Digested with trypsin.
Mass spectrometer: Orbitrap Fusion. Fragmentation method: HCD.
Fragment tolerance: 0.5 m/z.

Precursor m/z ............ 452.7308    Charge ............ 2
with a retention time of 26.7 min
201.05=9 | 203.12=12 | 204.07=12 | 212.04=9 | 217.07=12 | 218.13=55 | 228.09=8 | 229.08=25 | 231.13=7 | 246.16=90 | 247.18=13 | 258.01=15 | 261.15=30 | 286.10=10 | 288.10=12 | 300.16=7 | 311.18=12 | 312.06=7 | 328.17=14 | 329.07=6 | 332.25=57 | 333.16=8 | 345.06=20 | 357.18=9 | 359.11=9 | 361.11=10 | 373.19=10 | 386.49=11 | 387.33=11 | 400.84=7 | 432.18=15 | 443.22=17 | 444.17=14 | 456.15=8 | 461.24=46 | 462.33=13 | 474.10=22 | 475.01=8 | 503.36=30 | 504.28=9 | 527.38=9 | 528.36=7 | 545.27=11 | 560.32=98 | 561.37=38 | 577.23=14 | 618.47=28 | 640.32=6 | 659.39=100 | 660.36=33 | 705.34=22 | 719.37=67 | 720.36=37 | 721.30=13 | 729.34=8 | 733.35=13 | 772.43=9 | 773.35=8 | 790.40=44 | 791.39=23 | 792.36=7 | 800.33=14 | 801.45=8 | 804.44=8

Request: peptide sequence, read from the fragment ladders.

Precursor m/z = 452.7308, charge = 2+, neutral mass = 903.447 Da.

Take water plus a proton (19.018) as the start and read the y series from the C-terminus:
y2 204.07: +185.05 = possibly A + N, or G + K/Q
y3 261.15: +57.08 = G
y4 332.25: +71.10 = A
y5 461.24: +128.99 = E
y6 560.32: +99.08 = V
y7 659.39: +99.07 = V
y8 790.40: +131.01 = M
Step from the last y ion to MH+: 114.05 = N

b ions read from the N-terminal end; the starting point is a proton (1.007):
b2 246.16: +245.15 = possibly M + N
b3 345.06: +98.90 = V

From these steps alone: NMVVEAG[185.05 Da].

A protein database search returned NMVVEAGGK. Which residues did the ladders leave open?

Gap 185.05 -> GK (185.116)
Peptide mass: 903.448 Da (calculated).

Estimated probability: 99%
Assignments: 204.07 -> y2 | 218.13 -> a2 | 228.09 -> b2-H2O | 229.08 -> b2-NH3 | 231.13 -> y5++ | 246.16 -> b2 | 261.15 -> y3 | 328.17 -> b3-NH3 | 332.25 -> y4 | 345.06 -> b3 | 461.24 -> y5 | 462.33 -> y5 M+1 | 560.32 -> y6 | 561.37 -> y6 M+1 | 659.39 -> y7 | 660.36 -> y7 M+1 | 772.43 -> y8-H2O | 790.40 -> y8 | 791.39 -> y8 M+1